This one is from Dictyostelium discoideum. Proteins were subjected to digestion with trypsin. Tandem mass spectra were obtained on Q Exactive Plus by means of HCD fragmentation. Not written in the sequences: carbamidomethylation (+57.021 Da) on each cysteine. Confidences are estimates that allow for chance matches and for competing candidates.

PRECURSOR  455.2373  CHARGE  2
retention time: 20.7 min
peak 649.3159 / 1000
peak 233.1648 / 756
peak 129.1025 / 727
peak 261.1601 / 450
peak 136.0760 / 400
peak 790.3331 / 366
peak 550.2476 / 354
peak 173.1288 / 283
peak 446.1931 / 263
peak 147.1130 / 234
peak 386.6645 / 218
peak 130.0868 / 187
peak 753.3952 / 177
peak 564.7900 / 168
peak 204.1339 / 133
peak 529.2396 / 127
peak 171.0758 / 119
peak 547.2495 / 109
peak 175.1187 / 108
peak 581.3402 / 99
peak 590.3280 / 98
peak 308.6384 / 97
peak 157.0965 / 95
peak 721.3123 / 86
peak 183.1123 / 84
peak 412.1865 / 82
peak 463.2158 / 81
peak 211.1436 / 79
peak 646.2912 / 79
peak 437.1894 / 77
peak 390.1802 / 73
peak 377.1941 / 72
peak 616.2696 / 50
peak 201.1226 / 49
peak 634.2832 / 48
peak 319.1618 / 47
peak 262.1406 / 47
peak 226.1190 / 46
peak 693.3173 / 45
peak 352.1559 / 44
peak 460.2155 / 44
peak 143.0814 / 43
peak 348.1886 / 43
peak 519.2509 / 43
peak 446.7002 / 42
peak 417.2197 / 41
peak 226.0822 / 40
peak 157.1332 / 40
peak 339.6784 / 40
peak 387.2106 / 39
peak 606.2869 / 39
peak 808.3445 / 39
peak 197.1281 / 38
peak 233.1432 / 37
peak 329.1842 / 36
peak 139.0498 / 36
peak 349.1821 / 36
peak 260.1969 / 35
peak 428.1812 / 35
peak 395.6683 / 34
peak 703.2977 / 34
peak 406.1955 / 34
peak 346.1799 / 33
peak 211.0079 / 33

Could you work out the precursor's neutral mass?
The neutral mass is 908.460 Da, from (m/z − 1.00728) × 2.

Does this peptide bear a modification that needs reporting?
Nope.

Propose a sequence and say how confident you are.
1. FIVSGSGDK (very high)

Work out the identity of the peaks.
y7 = 649.3159; a2 = 233.1648; y1-H2O = 129.1025; b2 = 261.1601; y6 = 550.2476; y5-NH3 = 446.1931; y1 = 147.1130; y1-NH3 = 130.0868; y5 = 463.2158; y3 = 319.1618; y2 = 262.1406; y4 = 406.1955

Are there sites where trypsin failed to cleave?
No, none.

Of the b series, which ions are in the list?
b2.